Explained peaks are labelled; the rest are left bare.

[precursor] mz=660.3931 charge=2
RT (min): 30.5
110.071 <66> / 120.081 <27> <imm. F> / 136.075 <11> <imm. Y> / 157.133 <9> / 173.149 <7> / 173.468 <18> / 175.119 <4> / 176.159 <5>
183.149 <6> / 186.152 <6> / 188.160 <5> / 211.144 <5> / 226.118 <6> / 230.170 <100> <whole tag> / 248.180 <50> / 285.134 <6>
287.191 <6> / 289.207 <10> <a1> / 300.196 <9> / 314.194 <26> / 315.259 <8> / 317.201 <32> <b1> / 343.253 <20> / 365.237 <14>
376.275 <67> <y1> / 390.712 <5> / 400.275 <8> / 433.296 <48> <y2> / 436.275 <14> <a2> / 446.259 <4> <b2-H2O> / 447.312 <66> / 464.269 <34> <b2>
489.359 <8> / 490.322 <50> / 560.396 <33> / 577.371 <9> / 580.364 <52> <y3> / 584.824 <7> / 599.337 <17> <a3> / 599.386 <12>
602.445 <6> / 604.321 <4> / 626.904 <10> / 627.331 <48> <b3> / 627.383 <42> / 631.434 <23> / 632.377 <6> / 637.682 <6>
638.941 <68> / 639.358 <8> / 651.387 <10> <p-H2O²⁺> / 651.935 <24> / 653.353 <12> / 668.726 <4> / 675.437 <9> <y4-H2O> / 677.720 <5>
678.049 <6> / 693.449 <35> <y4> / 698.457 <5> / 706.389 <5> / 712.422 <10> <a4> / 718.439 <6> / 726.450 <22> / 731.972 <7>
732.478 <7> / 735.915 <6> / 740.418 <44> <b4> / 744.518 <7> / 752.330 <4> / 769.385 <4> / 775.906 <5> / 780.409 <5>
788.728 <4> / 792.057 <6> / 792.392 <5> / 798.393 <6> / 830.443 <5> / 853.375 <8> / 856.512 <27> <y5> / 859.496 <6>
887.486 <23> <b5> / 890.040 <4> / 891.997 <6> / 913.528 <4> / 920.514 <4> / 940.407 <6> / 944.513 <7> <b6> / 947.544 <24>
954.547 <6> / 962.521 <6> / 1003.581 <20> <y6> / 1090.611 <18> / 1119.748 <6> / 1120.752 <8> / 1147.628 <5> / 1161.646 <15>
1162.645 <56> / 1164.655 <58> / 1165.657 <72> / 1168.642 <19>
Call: [TMT6plex]-SFYLFGK[TMT6plex] [high, 99%]
Modifications: a TMT 6/10/11-plex tag on the N-terminus and a TMT 6/10/11-plex tag on K7 | Molecular formula: C60[13C]8H100N10[15N]2O14 | Error: +1.9 ppm | Organism: Chaetomium thermophilum | Order taken from the database: none

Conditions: This one is from Thermochaetoides thermophila. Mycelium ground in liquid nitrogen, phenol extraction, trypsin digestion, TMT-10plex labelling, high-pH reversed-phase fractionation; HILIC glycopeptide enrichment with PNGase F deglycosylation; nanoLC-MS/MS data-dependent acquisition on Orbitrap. Experimental condition: strain: CGMCC 3.17990; material: mycelium; medium: CCM medium; time: 3 days growth; temperature: 30, 50 and 55 °C mixed in one TMT set; fraction: 17. Peptides were produced with trypsin as the protease. Recorded with HCD fragmentation (instrument: Q Exactive Plus).